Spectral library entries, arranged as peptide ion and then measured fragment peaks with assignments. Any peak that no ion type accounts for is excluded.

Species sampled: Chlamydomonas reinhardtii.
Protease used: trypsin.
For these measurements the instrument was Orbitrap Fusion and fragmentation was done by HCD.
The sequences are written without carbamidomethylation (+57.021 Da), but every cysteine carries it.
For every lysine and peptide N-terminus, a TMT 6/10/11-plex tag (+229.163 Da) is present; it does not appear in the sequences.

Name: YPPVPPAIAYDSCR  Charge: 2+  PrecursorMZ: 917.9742
	[136.076,30] imm. Y
	[175.119,85] y1
	[230.170,929] cleaved tag
	[266.151,55] internal-PPA
	[294.180,147] internal-PPV
	[335.152,35] y2
	[365.240,427] a1
	[379.235,28] internal-PPAI
	[393.234,999] b1
	[422.182,273] y3
	[490.290,98] b2
	[537.216,33] y4
	[575.272,183] y10 2+
	[658.413,143] a4
	[686.412,292] b4
	[721.861,203] y13 2+
	[771.313,41] y6
	[884.400,48] y7
	[1052.483,107] y9
	[1132.513,57] y10-NH3
	[1149.541,519] y10
	[1345.657,105] y12
	[1425.688,78] y13-NH3
	[1426.682,82] y13-NH3 isotope
	[1442.710,320] y13
Assignment confidence: very strong